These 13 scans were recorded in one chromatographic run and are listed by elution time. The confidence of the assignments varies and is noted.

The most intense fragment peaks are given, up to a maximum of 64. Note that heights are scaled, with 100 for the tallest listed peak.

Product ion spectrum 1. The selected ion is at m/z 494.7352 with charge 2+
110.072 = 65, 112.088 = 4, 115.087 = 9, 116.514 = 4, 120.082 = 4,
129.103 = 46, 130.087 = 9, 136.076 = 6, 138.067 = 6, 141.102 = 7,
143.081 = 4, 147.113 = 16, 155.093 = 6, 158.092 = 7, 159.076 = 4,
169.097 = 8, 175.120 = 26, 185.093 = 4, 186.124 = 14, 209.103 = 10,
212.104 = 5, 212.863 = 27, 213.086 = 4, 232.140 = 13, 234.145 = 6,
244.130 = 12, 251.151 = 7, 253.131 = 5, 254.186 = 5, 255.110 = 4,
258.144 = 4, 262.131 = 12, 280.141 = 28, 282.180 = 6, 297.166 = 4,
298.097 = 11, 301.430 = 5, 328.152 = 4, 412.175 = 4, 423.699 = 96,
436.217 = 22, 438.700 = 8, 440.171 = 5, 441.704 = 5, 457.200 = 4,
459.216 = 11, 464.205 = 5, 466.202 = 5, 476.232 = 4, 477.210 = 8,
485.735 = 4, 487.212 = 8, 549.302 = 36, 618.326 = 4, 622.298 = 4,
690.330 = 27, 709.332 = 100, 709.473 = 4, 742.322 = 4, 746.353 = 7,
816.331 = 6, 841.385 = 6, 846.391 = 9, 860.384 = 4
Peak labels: y6 (709.332) | y7^2 (423.699) | immonium H (110.072) | y5 (549.302) | b3 (280.141) | y1 (175.120) | y4 (436.217) | b3-H2O (262.131) | y8^2 (459.216) | int. HC[Carbamidomethyl] (298.097) | int. AH (209.103) | y7 (846.391) | a2 (115.087) | y1-NH3 (158.092) | b4 (440.171) | prec-H2O^2 (485.735) | immonium R-NH3 (112.088) | b2 (143.081) | a4 (412.175)
Leading candidate: AAHC[Carbamidomethyl]ISSSR
Certainty: high, 99%
Mass error: +0.2 ppm; Termini: one end was not made by the enzyme

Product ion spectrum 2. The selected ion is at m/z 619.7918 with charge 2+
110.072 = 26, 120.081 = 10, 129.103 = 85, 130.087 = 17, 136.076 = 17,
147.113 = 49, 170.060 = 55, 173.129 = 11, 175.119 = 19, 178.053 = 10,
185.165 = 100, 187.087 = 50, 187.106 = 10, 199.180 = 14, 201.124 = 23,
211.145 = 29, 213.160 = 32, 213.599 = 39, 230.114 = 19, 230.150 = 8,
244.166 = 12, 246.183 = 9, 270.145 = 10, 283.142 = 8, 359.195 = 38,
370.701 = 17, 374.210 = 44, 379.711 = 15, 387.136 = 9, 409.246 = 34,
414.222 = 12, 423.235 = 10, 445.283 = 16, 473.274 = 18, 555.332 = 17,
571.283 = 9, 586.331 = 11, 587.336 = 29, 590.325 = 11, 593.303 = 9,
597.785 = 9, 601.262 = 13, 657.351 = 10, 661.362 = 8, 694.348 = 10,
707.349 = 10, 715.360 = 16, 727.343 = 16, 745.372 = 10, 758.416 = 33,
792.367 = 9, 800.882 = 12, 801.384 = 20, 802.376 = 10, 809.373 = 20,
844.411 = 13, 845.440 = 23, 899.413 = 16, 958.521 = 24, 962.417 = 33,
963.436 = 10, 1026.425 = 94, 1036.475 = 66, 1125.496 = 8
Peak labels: a2 (185.165) | y9 (1026.425) | y1-H2O (129.103) | y1 (147.113) | y3-CH4SO (359.195) | b2 (213.160) | y7 (809.373) | y1-NH3 (130.087) | b9 (963.436) | y6 (694.348) | y7-CH4SO (745.372) | y5 (593.303) | y10 (1125.496)
Leading candidate: IVGC[Carbamidomethyl]DTGIM[Oxidation]EK
Certainty: high, 99%
Mass error: +0.6 ppm; Termini: one end was not made by the enzyme

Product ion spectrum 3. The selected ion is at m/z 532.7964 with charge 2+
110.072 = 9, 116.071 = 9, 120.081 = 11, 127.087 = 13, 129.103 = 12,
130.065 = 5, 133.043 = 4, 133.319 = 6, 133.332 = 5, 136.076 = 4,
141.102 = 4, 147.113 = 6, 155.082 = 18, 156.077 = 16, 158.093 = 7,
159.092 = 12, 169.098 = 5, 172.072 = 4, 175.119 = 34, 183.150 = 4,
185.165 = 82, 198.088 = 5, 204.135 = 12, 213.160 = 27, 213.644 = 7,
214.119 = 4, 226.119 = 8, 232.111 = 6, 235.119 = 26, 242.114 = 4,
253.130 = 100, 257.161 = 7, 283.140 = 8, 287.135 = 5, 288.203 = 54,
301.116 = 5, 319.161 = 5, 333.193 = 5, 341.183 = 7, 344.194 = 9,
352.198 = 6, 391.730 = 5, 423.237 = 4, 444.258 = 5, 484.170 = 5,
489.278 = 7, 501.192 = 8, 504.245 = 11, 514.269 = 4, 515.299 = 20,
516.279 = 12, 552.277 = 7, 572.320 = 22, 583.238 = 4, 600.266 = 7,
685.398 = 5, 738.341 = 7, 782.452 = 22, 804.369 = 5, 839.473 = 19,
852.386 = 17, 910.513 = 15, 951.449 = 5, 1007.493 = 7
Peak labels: y1 (175.119) | y8 (782.452) | y6 (572.320) | y5 (515.299) | y9 (839.473) | b2 (155.082) | y10 (910.513) | a2 (127.087) | b4 (283.140) | b3 (226.119) | y1-NH3 (158.093) | int. AP[Oxidation]GV (341.183) | y2-NH3 (257.161) | y4 (444.258) | y8^2 (391.730) | y7 (685.398) | int. GAP[Oxidation] (242.114)
Leading candidate: GPAGPIGAP[Oxidation]GVR
Certainty: medium, 70%

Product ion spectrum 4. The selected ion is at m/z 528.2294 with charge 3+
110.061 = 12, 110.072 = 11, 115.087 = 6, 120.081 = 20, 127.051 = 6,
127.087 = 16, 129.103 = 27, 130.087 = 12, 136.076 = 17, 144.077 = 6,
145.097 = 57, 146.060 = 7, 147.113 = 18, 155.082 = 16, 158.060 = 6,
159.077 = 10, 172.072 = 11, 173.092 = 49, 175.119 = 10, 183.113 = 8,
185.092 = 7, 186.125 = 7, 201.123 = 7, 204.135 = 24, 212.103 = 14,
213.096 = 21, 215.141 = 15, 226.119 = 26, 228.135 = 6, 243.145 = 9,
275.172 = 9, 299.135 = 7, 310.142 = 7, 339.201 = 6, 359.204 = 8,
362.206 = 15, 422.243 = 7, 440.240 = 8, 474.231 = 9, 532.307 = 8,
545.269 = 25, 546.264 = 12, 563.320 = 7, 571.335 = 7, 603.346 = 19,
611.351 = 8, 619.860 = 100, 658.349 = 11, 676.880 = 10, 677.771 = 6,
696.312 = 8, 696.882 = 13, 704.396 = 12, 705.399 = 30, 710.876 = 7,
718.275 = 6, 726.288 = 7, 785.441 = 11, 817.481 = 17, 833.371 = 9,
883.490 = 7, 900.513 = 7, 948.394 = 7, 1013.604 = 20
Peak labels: immonium Y (136.076) | immonium H (110.072) | y1 (175.119) | y6 (833.371) | y5 (696.312) | y11-NH3^2 (726.288) | y7 (948.394) | y10^2 (677.771) | b2 (228.135)
Leading candidate: LNNYEDHGDYWR at M+1
Certainty: medium, 75%

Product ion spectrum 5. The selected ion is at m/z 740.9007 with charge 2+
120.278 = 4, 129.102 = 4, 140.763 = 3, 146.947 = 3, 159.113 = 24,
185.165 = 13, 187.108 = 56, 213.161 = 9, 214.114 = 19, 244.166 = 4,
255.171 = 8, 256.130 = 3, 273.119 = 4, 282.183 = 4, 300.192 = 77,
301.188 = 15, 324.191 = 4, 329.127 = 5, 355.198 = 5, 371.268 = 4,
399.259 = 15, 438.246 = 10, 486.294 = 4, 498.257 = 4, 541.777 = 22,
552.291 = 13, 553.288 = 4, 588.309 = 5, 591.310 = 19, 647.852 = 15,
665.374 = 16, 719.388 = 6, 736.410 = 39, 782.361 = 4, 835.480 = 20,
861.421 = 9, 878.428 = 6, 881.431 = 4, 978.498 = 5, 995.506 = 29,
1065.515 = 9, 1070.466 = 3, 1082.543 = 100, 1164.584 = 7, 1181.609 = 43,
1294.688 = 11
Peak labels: y10 (1082.543) | b3 (300.192) | b2 (187.108) | y11 (1181.609) | y7 (736.410) | y9 (995.506) | a2 (159.113) | y10^2 (541.777) | y8 (835.480) | y11^2 (591.310) | y6 (665.374) | y12^2 (647.852) | y3 (301.188) | b4 (399.259) | y5 (552.291) | int. VI-CO (185.165) | y12 (1294.688) | y4 (438.246) | int. VI (213.161) | y10-NH3 (1065.515) | y11-NH3 (1164.584) | y7-NH3 (719.388) | y9^2 (498.257) | a4 (371.268) | y2 (244.166) | b3-H2O (282.183) | y1-H2O (129.102) | b5 (486.294)
Leading candidate: SVIVSC[Carbamidomethyl]VALNHGPK
Certainty: high, 99%
Mass error: +0.0 ppm; Termini: one end was not made by the enzyme

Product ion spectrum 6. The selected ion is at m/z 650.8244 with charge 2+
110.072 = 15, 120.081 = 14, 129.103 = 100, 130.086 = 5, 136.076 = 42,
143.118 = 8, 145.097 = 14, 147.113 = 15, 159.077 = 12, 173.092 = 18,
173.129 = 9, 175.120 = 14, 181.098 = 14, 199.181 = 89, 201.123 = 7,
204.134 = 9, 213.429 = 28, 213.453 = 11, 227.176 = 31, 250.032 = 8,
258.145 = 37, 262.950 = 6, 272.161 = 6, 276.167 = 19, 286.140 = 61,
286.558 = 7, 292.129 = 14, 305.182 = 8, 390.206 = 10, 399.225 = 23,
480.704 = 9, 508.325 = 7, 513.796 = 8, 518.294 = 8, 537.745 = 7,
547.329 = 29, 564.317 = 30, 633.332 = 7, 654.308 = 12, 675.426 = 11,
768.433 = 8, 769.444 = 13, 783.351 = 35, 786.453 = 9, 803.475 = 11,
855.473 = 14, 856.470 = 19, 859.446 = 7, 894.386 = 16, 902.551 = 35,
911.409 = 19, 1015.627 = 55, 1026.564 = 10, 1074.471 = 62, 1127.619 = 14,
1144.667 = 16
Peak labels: y1-H2O (129.103) | a2 (199.181) | y8 (1074.471) | immonium Y (136.076) | y6 (783.351) | b2 (227.176) | y7 (911.409) | y7-NH3 (894.386) | y1 (147.113) | y5 (654.308) | y2 (204.134) | y3 (305.182) | b4 (518.294) | y8^2 (537.745) | y1-NH3 (130.086)
Leading candidate: LIYQEYE[Carbamidomethyl]TGK
Certainty: medium, 70%

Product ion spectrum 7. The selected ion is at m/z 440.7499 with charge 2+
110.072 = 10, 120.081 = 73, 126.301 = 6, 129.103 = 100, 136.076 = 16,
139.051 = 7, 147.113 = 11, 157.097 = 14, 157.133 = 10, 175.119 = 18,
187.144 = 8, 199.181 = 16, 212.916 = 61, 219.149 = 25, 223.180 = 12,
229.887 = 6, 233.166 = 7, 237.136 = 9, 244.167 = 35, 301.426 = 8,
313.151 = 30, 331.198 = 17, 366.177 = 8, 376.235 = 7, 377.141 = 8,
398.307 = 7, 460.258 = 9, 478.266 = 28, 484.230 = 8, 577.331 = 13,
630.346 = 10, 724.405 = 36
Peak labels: a2 (129.103) | immonium F (120.081) | y6 (724.405) | y2 (244.167) | y4 (478.266) | y3 (331.198) | b2 (157.097) | y5 (577.331) | y1 (147.113) | y4-H2O (460.258)
Leading candidate: GVFVFSPK
Certainty: high, 99%
Mass error: -0.2 ppm

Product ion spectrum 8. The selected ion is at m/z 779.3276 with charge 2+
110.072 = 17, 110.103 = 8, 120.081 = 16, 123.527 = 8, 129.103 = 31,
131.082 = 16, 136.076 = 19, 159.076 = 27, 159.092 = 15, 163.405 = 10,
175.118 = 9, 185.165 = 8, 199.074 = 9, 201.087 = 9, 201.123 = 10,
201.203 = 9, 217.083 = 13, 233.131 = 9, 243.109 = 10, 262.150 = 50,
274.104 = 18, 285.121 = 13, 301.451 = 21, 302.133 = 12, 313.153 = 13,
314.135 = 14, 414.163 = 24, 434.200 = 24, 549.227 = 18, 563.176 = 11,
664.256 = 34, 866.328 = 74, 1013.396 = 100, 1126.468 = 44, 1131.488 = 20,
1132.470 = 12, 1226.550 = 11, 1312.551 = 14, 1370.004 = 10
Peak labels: y8 (1013.396) | y7 (866.328) | y2 (262.150) | y9 (1126.468) | y6 (664.256) | b2 (159.076) | b5-H2O (414.163) | y4 (434.200) | int. SGE (274.104) | y5 (549.227) | immonium F (120.081) | a2 (131.082) | immonium W (159.092) | y11 (1312.551) | b4-H2O (285.121) | y1 (175.118)
Leading candidate: SASGELFW[Oxidation]DDGDSR
Certainty: fairly high, 90%
Mass error: +1.7 ppm

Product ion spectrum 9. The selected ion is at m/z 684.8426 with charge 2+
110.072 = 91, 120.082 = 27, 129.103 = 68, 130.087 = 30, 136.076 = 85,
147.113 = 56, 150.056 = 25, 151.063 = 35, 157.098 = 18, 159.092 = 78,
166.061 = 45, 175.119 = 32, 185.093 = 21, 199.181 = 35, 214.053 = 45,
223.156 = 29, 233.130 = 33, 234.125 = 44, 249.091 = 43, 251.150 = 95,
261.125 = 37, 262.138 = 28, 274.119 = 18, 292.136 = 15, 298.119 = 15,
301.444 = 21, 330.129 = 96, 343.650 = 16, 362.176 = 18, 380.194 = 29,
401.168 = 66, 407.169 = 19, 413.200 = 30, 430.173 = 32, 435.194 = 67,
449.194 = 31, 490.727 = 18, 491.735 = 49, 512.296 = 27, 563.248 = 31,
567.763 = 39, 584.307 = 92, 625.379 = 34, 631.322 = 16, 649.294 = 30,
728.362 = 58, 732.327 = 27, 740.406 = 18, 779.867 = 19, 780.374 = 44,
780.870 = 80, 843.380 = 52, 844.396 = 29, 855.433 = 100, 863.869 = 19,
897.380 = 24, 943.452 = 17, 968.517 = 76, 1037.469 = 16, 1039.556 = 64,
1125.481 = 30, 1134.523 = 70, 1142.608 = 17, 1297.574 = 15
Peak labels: y7 (855.433) | b3 (330.129) | immonium H (110.072) | y8 (968.517) | b4 (401.168) | y9 (1039.556) | y5 (625.379) | y1 (175.119) | y4 (512.296) | y6 (740.406)
Leading candidate: [Formyl]-SDVAIDDISLHR
Certainty: medium, 70%
Alternatives: S[Formyl]DVAIDDISLHR, very low, 15%
The site of the modification is ambiguous.

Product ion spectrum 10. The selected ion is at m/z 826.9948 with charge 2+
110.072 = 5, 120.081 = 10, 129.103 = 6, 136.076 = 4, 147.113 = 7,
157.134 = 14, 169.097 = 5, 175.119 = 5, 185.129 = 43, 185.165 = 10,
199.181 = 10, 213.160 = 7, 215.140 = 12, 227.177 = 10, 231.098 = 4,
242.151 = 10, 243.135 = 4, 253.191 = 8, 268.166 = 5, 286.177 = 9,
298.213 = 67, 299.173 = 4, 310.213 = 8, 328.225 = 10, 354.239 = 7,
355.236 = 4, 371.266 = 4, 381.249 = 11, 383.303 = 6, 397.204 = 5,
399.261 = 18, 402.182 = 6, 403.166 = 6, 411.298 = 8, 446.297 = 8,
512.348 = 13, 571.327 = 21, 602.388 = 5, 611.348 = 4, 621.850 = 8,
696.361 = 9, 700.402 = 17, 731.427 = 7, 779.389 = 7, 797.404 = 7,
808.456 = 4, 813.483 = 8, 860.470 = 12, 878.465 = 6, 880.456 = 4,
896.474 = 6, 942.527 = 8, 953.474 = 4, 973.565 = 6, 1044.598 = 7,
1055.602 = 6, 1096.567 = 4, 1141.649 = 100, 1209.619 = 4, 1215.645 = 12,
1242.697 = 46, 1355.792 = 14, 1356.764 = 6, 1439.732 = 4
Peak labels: y11 (1141.649) | b3 (298.213) | y12 (1242.697) | b2 (185.129) | y11^2 (571.327) | int. VTVV (399.261) | y13 (1355.792) | a2 (157.134) | b5 (512.348) | int. IT (215.140) | y8 (860.470) | y3-NH3 (328.225) | int. LL-CO (199.181) | int. LL (227.177) | y12^2 (621.850) | b4 (411.298) | y4 (446.297) | y10 (1044.598) | y7 (731.427) | y1 (147.113) | a4 (383.303) | y9 (973.565) | y1-H2O (129.103) | int. PA (169.097) | y6 (602.388) | int. LE (243.135)
Leading candidate: ALLITPALEEGVTVVK
Certainty: high, 99%
Mass error: -0.6 ppm; Termini: one end was not made by the enzyme

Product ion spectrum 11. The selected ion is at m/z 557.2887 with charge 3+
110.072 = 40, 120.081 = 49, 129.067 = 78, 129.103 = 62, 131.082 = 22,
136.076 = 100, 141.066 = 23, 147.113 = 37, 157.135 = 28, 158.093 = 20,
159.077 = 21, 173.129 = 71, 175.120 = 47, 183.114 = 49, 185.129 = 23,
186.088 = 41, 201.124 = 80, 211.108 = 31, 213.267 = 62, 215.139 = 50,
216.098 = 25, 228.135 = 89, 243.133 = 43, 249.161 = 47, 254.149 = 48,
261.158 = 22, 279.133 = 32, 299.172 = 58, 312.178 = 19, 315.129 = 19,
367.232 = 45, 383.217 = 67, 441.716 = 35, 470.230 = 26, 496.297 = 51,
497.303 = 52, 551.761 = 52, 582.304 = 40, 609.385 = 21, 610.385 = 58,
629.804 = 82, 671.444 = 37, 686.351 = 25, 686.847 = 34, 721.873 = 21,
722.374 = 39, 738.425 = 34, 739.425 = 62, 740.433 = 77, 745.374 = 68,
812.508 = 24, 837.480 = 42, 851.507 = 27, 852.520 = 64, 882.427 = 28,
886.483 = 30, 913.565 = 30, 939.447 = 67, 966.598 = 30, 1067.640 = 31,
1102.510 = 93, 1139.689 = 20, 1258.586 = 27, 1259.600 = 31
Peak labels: immonium Y (136.076) | y8 (1102.510) | b2 (228.135) | y10^2 (629.804) | y5 (745.374) | y7 (939.447) | b3 (299.172) | y8^2 (551.761) | immonium F (120.081) | y4 (582.304) | immonium H (110.072) | y6^2 (441.716) | y11^2 M+1 (686.847) | y2 (279.133) | y10 M+1 (1259.600) | b2-NH3 (211.108) | y6 (882.427) | y10 (1258.586) | y7^2 (470.230) | y11^2 (686.351) | y12^2 (721.873)
Leading candidate: LNALGVYGHYFRPY
Certainty: high, 99%
Mass error: +1.8 ppm; Termini: one end was not made by the enzyme

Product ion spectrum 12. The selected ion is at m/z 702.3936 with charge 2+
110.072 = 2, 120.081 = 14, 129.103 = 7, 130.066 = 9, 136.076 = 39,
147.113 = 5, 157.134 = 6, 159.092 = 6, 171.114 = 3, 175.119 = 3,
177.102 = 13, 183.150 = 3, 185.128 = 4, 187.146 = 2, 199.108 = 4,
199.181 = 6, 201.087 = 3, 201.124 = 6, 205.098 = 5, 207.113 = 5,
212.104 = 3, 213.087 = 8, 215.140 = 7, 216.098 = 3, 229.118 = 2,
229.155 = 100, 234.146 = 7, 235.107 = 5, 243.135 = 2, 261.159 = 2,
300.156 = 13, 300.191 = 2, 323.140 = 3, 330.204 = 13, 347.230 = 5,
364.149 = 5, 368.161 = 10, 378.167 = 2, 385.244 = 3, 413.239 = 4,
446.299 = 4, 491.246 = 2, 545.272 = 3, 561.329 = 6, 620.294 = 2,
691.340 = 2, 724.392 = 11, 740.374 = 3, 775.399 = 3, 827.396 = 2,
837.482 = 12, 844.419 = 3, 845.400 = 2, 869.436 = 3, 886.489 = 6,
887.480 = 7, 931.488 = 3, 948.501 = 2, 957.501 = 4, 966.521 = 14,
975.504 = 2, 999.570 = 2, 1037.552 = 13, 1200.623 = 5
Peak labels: y2 (229.155) | immonium F (120.081) | y3 (330.204) | b3 (300.156) | a2 (157.134) | b4 (413.239) | b2 (185.128) | b9-H2O (957.501) | a4 (385.244) | b8-H2O (844.419) | b7 (775.399) | b9 (975.504) | b8-NH3 (845.400) | int. SLV (300.191)
Leading candidate: ALDIFNTSLVTPI
Certainty: fairly high, 95%
Mass error: +1.3 ppm; Termini: one end was not made by the enzyme

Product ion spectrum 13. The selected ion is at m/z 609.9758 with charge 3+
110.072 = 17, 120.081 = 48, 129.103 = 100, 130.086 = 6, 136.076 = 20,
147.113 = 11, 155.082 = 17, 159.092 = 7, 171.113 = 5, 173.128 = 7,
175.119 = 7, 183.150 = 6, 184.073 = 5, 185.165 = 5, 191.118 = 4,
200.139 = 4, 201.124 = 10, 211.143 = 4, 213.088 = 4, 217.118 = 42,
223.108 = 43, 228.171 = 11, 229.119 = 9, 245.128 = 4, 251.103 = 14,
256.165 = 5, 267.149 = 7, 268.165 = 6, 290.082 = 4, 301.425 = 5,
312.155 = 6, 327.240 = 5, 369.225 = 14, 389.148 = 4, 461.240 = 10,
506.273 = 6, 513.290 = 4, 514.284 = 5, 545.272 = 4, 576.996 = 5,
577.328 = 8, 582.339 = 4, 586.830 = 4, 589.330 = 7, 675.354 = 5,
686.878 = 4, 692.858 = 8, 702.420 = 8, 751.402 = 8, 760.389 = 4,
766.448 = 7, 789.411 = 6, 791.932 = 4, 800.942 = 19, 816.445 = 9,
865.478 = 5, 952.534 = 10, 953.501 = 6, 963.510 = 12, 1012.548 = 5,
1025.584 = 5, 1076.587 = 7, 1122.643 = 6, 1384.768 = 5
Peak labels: y1-H2O (129.103) | immonium F (120.081) | a2 (223.108) | immonium Y (136.076) | immonium H (110.072) | b2 (251.103) | y8 (963.510) | y1 (147.113) | y7 (816.445) | y9 (1076.587) | y1-NH3 (130.086) | y13^2 (789.411) | y11^2 (675.354) | int. VEC[Carbamidomethyl] (389.148) | y10-NH3^2 (586.830) | y5 (582.339)
Leading candidate: SYVEC[Carbamidomethyl]LLFSFHQLGK
Certainty: fairly high, 90%
Mass error: +1.7 ppm; Termini: one end was not made by the enzyme

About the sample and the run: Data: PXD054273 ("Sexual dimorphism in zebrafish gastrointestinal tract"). organism=Danio rerio. Experimental condition: material: gastrointestinal tract. Enzyme: trypsin. Measured on Q Exactive HF (HCD).